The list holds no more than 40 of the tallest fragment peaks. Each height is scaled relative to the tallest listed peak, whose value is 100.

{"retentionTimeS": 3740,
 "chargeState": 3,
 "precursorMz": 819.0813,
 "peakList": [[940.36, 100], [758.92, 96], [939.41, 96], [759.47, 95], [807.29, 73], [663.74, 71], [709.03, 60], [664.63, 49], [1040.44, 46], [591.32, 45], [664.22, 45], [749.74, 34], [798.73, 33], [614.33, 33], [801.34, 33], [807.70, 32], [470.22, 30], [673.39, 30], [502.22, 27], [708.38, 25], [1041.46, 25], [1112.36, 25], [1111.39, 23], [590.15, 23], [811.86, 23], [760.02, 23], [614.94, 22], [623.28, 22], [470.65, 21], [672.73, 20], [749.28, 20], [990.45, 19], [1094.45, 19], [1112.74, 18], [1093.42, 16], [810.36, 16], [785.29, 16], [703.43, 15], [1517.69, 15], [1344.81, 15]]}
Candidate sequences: {"(tmtpro)-VDLGDEGPGTVATPGGPEPETR": "fairly confident, 90%"}
Mods: a TMTpro tag on the N-terminus | Calculated monoisotopic mass: 2454.2199 Da | Bonds covered: 8 of 21 | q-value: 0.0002 | Source protein: Putative integral membrane protein (KY5_3728c, A0A291QB64) | Residues: 106-127
Peak identities:
502.22  y4
785.29  y7
939.41  y9
470.22  y9^2+
1040.44  y10
1111.39  y11
990.45  b7
623.28  b10^2+
1344.81  b11
672.73  b11^2+
708.38  b12^2+
758.92  b13^2+
807.29  b14^2+
1094.45  y11-NH3
663.74  b11-H2O^2+
614.33  b3-H2O or y5-NH3
1041.46  y10 isotope

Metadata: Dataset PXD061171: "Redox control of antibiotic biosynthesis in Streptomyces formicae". Source species: Streptomyces formicae. Experimental condition: material: whole-cell biomass; medium: SFM agar; time: 5 days growth. The digesting enzyme was trypsin. Spectra from Orbitrap Eclipse, fragmentation method CID. Expect fragment mass errors of up to 0.5 m/z.